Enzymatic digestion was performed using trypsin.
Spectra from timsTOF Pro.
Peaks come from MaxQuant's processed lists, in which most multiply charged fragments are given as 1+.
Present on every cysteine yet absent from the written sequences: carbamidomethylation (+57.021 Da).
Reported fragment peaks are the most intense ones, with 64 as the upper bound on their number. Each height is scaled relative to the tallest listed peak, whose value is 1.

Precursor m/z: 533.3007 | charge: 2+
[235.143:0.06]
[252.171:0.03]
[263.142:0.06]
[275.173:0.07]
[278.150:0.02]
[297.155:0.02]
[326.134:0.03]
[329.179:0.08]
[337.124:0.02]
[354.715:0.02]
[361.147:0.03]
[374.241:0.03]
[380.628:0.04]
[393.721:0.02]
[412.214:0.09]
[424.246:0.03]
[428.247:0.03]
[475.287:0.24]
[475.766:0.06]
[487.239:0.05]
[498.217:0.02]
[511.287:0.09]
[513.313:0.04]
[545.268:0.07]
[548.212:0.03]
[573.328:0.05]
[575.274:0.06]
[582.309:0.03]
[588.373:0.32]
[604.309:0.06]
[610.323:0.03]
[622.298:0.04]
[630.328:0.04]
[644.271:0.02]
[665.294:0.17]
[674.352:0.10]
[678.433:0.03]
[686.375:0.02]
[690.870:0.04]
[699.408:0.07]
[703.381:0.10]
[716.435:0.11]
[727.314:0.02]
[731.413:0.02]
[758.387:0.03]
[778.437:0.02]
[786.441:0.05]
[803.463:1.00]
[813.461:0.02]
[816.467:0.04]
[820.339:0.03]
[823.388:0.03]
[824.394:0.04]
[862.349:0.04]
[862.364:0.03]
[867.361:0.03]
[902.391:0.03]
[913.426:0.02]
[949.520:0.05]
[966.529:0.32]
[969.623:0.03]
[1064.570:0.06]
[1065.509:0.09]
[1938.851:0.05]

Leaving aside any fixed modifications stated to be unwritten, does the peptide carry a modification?
No, nothing to report.

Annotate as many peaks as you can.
{"235.143": "a2", "263.142": "b2", "275.173": "y2", "374.241": "y3", "393.721": "y7-NH3++", "475.287": "y4", "588.373": "y5", "674.352": "b6-H2O", "699.408": "y6-NH3", "716.435": "y6", "786.441": "y7-NH3", "803.463": "y7", "966.529": "y8"}

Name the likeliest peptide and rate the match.
1. VYSQITVQK	confident

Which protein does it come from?
Epidermal growth factor receptor kinase substrate 8 (EPS8, Q12929), residues 773 to 781.

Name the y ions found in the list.
y2, y3, y4, y5, y6, y7 and y8.

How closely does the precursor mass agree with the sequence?
The calculated m/z equals 533.3006; accordingly, the error equals +0.2 ppm.

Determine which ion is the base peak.
The peak at m/z 803.463 is the ion y7, which here means the last 7 residues (SQITVQK), charge 1+.